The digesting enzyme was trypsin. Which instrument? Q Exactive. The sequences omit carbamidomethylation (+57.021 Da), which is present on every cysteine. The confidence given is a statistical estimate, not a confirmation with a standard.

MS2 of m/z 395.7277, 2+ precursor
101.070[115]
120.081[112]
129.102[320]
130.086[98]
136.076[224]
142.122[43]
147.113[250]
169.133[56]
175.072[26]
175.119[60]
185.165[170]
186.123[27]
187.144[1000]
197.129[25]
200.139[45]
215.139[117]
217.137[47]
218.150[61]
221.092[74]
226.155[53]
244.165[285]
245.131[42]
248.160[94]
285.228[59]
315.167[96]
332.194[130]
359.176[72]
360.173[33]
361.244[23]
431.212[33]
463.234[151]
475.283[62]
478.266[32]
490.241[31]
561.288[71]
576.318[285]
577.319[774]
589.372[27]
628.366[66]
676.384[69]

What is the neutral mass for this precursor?
789.441 Da = 2 × (m/z − 1.00728).

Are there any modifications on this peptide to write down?
Modifications to report: none.

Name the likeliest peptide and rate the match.
TILMNAK (99%)

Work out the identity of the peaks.
y1+ +K at 147.113 | y2+ +A at 218.150 | y3+ +N at 332.194 | y4+ +M at 463.234 | y5+ +L at 576.318 | b2+ +TI at 215.139 | y1-H2O+ at 129.102 | y1-NH3+ at 130.086 | y2-H2O+ at 200.139 | y3-NH3+ at 315.167 | b2-H2O+ at 197.129 | a2+ at 187.144 | int LM-CO at 217.137 | int LM at 245.131 | int LMN at 359.176

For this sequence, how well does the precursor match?
Calculated m/z: 395.7282; error: -1.3 ppm.

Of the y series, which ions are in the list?
y1, y2, y3, y4 and y5.